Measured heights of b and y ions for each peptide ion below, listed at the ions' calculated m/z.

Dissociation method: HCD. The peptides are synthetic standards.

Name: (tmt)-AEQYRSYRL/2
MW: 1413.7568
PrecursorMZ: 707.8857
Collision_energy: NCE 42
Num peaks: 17
132.102 4 y1
288.203 18 y2
301.207 73 b1
430.250 98 b2
439.240 27 b5 2+
451.266 14 y3
482.756 12 b6 2+
493.264 12 y7 2+
538.298 27 y4
558.308 100 b3
564.288 25 b7 2+
642.338 41 b8 2+
694.399 12 y5
721.372 43 b4
877.473 10 b5
964.505 4 b6
1114.564 6 y8

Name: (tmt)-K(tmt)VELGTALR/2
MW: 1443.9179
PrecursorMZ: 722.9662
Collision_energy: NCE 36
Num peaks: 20
175.119 100 y1
288.203 5 y2
460.288 4 y4
464.815 5 b4 2+
493.326 12 b5 2+
517.309 10 y5
543.850 52 b6 2+
579.368 62 b7 2+
587.428 38 b1
630.393 46 y6
635.910 43 b8 2+
686.497 13 b2
759.436 15 y7
815.539 39 b3
858.504 24 y8
928.623 11 b4
985.645 7 b5
1086.692 14 b6
1157.729 37 b7
1270.813 46 b8

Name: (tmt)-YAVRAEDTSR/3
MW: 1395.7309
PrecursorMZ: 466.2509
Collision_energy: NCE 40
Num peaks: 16
175.119 72 y1
262.151 17 y2
360.224 20 b4 2+
363.199 100 y3
393.234 39 b1
395.742 3 b5 2+
460.264 22 b6 2+
464.271 93 b2
478.226 33 y4
502.760 15 y9 2+
517.777 88 b7 2+
563.339 36 b3
568.301 9 b8 2+
607.268 24 y5
611.817 10 b9 2+
678.305 40 y6

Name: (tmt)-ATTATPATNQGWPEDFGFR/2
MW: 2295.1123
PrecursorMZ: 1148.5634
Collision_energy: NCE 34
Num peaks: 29
175.119 13 y1
301.207 31 b1
322.187 2 y2
379.209 7 y3
402.255 22 b2
503.303 28 b3
526.277 100 y4
574.340 54 b4
641.304 13 y5
675.387 82 b5
770.347 1 y6
811.373 3 y14 2+
843.477 9 b7
867.400 34 y7
944.525 6 b8
1053.479 5 y8
1058.568 4 b9
1110.500 9 y9
1186.627 5 b10
1238.559 3 y10
1243.648 6 b11
1352.602 4 y11
1429.727 8 b12
1453.650 3 y12
1621.739 23 y14
1722.787 3 y15
1770.850 3 b15
1793.824 2 y16
1894.872 1 y17

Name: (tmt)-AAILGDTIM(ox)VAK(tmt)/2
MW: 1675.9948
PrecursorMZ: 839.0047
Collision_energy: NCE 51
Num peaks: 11
301.207 78 b1
372.244 100 b2
376.276 17 y1
447.313 14 y2
485.328 41 b3
546.381 4 y3
598.413 12 b4
655.434 5 b5
770.461 22 b6
871.509 4 b7
984.593 1 b8

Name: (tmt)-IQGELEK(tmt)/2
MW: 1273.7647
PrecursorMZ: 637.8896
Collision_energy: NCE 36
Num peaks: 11
343.254 100 b1
376.276 91 y1
471.313 57 b2
505.318 31 y2
528.334 12 b3
618.402 36 y3
657.377 48 b4
770.461 28 b5
804.466 60 y5
899.504 37 b6
932.525 72 y6

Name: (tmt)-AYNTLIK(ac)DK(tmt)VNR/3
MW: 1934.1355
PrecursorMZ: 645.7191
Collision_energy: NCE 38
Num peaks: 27
175.119 39 y1
289.162 8 y2
301.207 29 b1
373.248 100 y4 2+
388.230 7 y3
430.761 6 y5 2+
464.271 14 b2
515.814 6 y6 2+
572.356 8 y7 2+
578.314 17 b3
628.898 4 y8 2+
679.361 26 b4
736.443 5 y10 2+
745.488 9 y4
774.464 7 b9 2+
792.445 19 b5
817.975 10 y11 2+
823.998 3 b10 2+
860.515 6 y5
881.019 16 b11 2+
905.529 10 b6
1030.621 8 y6
1075.635 2 b7
1143.705 6 y7
1190.662 8 b8
1256.789 2 y8
1357.836 1 y9

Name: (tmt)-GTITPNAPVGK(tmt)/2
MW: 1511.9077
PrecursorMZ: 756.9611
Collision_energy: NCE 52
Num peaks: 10
287.192 54 b1
376.276 12 y1
388.239 100 b2
433.297 29 y2
501.323 33 b3
532.366 7 y3
602.371 20 b4
629.418 18 y4
700.456 2 y5
813.467 5 b6

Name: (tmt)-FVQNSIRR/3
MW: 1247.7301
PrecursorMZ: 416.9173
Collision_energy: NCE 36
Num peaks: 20
166.114 4 y2 2+
175.119 100 y1
222.656 5 y3 2+
266.172 6 y4 2+
323.193 3 y5 2+
331.220 6 y2
377.239 97 b1
387.222 7 y6 2+
436.757 19 y7 2+
444.304 4 y3
476.307 65 b2
531.336 6 y4
537.817 12 b7 2+
604.366 29 b3
645.379 6 y5
718.409 9 b4
773.438 5 y6
805.441 7 b5
872.506 3 y7
918.525 4 b6

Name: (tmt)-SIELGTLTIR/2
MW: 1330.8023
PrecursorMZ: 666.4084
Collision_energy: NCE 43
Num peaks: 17
175.119 100 y1
288.203 15 y2
317.202 57 b1
389.251 8 y3
430.286 22 b2
502.335 6 y4
559.329 59 b3
603.382 3 y5
660.404 11 y6
672.413 19 b4
729.434 30 b5
773.488 19 y7
830.482 31 b6
902.531 10 y8
943.566 8 b7
1015.615 8 y9
1044.614 5 b8

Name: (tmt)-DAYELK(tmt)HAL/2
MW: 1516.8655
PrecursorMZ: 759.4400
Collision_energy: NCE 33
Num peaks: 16
340.198 20 y3
345.197 33 b1
416.234 17 b2
579.298 11 b3
587.345 6 y8 2+
589.845 46 b6 2+
658.374 100 b7 2+
693.893 97 b8 2+
697.456 17 y4
708.340 27 b4
810.540 14 y5
821.424 14 b5
939.582 8 y6
1102.646 7 y7
1173.683 11 y8
1178.682 9 b6

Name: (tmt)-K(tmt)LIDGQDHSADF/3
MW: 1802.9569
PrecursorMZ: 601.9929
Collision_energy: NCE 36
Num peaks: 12
166.086 4 y1
281.113 6 y2
294.218 3 b1 2+
350.760 6 b2 2+
407.302 6 b3 2+
464.815 26 b4 2+
557.355 15 b6 2+
576.241 1 y5
614.869 100 b7 2+
683.398 7 b8 2+
819.946 2 b11 2+
1228.730 2 b7

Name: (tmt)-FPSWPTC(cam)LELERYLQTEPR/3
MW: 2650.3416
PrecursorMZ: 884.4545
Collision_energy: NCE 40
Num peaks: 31
175.119 38 y1
272.172 100 y2
377.239 46 b1
401.214 2 y3
474.291 3 b2
502.262 5 y4
531.788 4 y8 2+
561.323 17 b3
596.309 1 y9 2+
630.321 6 y5
652.852 6 y10 2+
717.373 2 y11 2+
743.405 6 y6
747.403 23 b4
773.915 1 y12 2+
853.930 1 y13 2+
873.448 3 b12 2+
904.454 3 y14 2+
906.468 12 y7
945.503 5 b6
952.980 11 y15 2+
1046.020 2 y16 2+
1062.569 3 y8
1075.551 2 b15 2+
1089.536 3 y17 2+
1105.534 3 b7
1138.062 17 y18 2+
1190.596 2 b17 2+
1191.612 2 y9
1239.122 2 b18 2+
1347.661 3 b9